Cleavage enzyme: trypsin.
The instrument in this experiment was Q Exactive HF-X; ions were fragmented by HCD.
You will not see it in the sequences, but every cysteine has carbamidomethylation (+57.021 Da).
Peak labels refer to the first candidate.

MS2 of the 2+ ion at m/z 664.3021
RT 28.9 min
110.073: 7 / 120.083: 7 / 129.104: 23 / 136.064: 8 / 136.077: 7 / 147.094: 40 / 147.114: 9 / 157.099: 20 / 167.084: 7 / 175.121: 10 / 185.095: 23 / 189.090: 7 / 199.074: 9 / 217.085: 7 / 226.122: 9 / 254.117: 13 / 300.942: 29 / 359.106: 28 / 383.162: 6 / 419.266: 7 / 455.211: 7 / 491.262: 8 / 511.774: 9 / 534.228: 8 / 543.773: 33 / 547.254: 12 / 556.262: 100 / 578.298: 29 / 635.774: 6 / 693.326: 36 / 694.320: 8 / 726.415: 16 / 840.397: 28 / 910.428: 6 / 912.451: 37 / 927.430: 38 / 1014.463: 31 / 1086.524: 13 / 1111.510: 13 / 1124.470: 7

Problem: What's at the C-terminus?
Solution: Arginine, i.e. R.

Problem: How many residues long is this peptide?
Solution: The peptide has 12 residues.

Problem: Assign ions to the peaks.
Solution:
y1 175.121
y4 491.262
y5 578.298
y6 693.326
y7 840.397
y8 927.430
y9 1014.463
y10 1111.510
y10²⁺ 556.262
b2 217.085
y8-H2O²⁺ 455.211
y10-H2O²⁺ 547.254
b2-H2O 199.074
b4-H2O 383.162
a2 189.090
internal-SP-CO 157.099
internal-SP-H2O 167.084
internal-SP 185.095
internal-PSSFN(deam) 534.228
immonium F 120.083

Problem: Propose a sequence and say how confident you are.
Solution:
* ESPSSFN(deam)SQTSR [near certain, 99%]

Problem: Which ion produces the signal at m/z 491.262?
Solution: Peak m/z 491.262 -> y4: the last 4 residues (QTSR), charge 1+.

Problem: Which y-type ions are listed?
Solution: y1, y4, y5, y6, y7, y8, y9 and y10.

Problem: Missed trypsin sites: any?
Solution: No missed sites.